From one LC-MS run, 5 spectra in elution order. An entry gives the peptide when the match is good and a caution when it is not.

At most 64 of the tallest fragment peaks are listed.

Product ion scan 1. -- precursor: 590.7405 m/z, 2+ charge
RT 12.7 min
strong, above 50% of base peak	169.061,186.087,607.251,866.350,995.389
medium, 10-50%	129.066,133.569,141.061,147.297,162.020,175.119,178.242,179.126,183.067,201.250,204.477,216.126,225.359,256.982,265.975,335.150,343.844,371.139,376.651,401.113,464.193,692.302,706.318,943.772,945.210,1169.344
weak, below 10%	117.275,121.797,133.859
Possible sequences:
1. GQEC[+57.0215]VE[+14.0157]EC[+57.0215]R: 90%
Theoretical neutral mass: 1179.4649 Da
Error: +1.3 ppm
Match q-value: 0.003
Protein: Receptor tyrosine-protein kinase erbB-2 (ERBB2, P04626)
Ions assigned:
995.389 y7
186.087 b2
866.350 y6
607.251 y4
169.061 b2-NH3
706.318 y5
335.150 y2
175.119 y1
464.193 y3

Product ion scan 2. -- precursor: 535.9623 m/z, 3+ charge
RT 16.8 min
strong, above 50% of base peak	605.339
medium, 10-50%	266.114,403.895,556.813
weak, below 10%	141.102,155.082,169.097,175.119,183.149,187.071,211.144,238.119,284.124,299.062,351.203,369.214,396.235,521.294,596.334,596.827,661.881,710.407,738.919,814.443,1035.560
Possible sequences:
1. EGPLPAARPAGATLER: 99%
Theoretical neutral mass: 1604.8635 Da
Error: +1.0 ppm
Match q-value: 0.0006
Protein: Receptor tyrosine-protein kinase erbB-2 (ERBB2, P04626)
Ions assigned:
605.339 y12 2+
266.114 b3-H2O
556.813 y11 2+
183.149 PL-CO internal
814.443 y8
521.294 y10 2+
661.881 y13 2+
596.827 y12-NH3 2+
710.407 y14 2+
175.119 y1
284.124 b3
738.919 y15 2+
596.334 y12-H2O 2+
396.235 PAAR internal
187.071 b2
211.144 PL internal
169.097 PA internal
141.102 PA-CO internal
155.082 GP internal

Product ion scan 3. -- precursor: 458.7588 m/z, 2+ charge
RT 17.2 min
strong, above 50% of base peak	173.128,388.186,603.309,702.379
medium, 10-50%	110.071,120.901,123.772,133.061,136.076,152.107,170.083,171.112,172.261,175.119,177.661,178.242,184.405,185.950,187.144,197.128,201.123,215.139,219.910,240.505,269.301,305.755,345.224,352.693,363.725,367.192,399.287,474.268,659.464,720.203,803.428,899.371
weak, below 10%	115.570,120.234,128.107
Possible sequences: no confident match

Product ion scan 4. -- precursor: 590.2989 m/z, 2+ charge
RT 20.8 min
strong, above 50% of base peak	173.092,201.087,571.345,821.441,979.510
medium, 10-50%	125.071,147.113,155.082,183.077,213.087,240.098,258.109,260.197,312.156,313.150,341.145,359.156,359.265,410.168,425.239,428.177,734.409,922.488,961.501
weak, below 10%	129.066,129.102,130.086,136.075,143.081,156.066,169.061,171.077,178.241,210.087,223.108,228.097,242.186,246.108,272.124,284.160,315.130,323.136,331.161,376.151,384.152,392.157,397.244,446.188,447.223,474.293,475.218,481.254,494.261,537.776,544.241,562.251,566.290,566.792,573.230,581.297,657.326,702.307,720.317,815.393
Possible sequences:
1. [+26.0157]-SSGTSYPDVLK: 80%
Ions assigned:
173.092 a2
571.345 y5
979.510 y9
201.087 b2
821.441 y7
312.156 PDV internal
734.409 y6
240.098 b3-H2O
359.265 y3
922.488 y8
147.113 y1
260.197 y2
258.109 b3
213.087 PD internal
183.077 b2-H2O
428.177 b5-H2O
425.239 PDVL internal
359.156 b4
341.145 b4-H2O
961.501 y9-H2O
130.086 y1-NH3
331.161 a4
129.102 y1-H2O
136.075 imm Y
475.218 YPDV internal
228.097 SGT-H2O internal
446.188 b5
481.254 y9-H2O 2+
474.293 y4
376.151 YPD internal
246.108 SGT internal
581.297 precursor-H2O 2+
242.186 y2-H2O

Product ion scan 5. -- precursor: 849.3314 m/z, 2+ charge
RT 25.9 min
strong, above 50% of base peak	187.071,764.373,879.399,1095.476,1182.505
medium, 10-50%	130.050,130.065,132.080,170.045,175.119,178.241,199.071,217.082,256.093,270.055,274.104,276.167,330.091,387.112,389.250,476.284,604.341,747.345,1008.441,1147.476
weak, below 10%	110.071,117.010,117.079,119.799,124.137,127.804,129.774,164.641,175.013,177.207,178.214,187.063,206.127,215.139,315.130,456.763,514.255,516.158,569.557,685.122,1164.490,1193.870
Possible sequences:
1. C[+39.9949]WGESSEDC[+57.0215]QSLTR: 75%
Ions assigned:
187.071 GE internal
1182.505 y10
764.373 y6
879.399 y7
1095.476 y9
476.284 y4
1008.441 y8
330.091 b2
276.167 y2
274.104 GES internal
387.112 b3
604.341 y5
175.119 y1
389.250 y3
256.093 GES-H2O internal
199.071 ES-H2O internal
217.082 ES internal
747.345 y6-NH3
1164.490 y10-H2O
215.139 LT internal
516.158 b4

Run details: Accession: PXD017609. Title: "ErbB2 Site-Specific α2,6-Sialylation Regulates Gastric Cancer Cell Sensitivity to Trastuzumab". Material from Homo sapiens was analysed. The study maps site-specific N-glycosylation of the ErbB2 receptor in gastric cancer cells and asks how ST6Gal1-mediated alpha2,6-sialylation affects trastuzumab sensitivity. ErbB2 was immunoprecipitated from NCI-N87 wild-type and three CRISPR ST6GAL1 knockout clones (two biological replicates), gel-purified and analysed by glycoproteomics. Recorded for this sample: material: ErbB2 immunoprecipitate, gel band. The proteins had been digested by trypsin. Fragment spectra were generated by HCD and measured on Orbitrap Fusion.